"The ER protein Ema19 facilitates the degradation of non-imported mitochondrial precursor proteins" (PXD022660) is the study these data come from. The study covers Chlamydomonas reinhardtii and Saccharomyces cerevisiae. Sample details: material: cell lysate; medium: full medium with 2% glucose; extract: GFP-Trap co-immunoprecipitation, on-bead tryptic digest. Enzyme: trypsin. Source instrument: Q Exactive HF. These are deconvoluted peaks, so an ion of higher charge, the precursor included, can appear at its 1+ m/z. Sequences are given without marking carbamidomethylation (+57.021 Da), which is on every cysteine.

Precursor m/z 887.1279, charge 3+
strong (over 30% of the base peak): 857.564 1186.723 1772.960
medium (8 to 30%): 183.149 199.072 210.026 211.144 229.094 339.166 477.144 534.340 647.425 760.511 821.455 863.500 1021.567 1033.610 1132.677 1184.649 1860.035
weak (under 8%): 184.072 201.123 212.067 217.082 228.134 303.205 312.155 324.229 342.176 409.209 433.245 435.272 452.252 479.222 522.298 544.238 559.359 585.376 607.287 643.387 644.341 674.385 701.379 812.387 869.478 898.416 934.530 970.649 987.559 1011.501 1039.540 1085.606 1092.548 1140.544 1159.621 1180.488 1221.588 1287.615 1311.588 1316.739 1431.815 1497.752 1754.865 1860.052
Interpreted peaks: y3 at 303.205, y8 at 863.500, y10 at 1033.610, y11 at 1132.677, y14 at 1431.815, y17 at 1860.035, y21++ at 1159.621, b2 at 229.094, b3 at 342.176, b2-NH3 at 212.067
Putative IDs: {"NNLNTENPLW(+31.99)DAIVGLGFLKDGVK": "outside chance, 35%"}
Measured neutral mass: 2658.362 Da